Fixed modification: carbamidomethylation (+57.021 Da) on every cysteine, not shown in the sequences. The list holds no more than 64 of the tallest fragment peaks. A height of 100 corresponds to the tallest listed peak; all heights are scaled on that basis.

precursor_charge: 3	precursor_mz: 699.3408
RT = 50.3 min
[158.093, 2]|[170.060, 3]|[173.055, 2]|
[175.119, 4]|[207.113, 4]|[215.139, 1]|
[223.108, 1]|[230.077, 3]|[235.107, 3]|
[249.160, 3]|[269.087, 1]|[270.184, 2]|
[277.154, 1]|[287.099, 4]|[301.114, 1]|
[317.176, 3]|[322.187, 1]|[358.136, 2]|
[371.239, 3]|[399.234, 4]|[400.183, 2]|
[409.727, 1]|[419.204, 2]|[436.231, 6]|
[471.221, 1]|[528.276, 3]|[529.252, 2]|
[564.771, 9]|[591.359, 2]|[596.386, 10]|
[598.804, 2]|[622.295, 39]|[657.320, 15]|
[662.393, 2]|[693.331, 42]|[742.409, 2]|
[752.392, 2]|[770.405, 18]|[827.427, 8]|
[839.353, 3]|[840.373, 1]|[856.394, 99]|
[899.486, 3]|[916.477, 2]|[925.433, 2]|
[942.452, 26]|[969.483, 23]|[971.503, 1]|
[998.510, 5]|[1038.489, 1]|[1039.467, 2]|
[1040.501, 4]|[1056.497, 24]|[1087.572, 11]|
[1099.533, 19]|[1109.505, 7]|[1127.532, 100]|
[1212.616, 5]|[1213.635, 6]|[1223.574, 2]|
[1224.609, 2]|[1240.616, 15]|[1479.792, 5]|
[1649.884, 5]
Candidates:
- RIEEELGDNAIYAGENFR [0.99]
Mods: none
Chemical formula: C90H138N26O32
Calculated mass: 2094.9970 Da
Precursor error: +1.7 ppm
Intensity explained: 83%
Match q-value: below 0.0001
Organism: Sordaria macrospora
Precursor neutral mass: 2095.001 Da
Peptide ends: one end was not made by the enzyme
Ions assigned: 158.093 (y1-NH3), 173.055 (GD internal), 175.119 (y1), 207.113 (YA-CO internal), 230.077 (DN internal), 235.107 (YA internal), 249.160 (IY-CO internal), 277.154 (IY internal), 287.099 (GDN internal), 301.114 (DNA internal), 322.187 (y2), 358.136 (GDNA internal), 371.239 (a3), 399.234 (b3), 400.183 (LGDN internal), 419.204 (y3-NH3), 436.231 (y3), 528.276 (b4), 622.295 (y5), 657.320 (b5), 693.331 (y6), 742.409 (a6), 752.392 (b6-H2O), 770.405 (b6), 827.427 (b7), 856.394 (y7), 925.433 (b8-NH3), 942.452 (b8), 969.483 (y8), 1038.489 (b9-H2O), 1039.467 (b9-NH3), 1056.497 (b9), 1099.533 (a10), 1127.532 (b10), 1212.616 (a11), 1240.616 (b11)

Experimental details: The sample comes from Sordaria macrospora. Digestion protease: trypsin.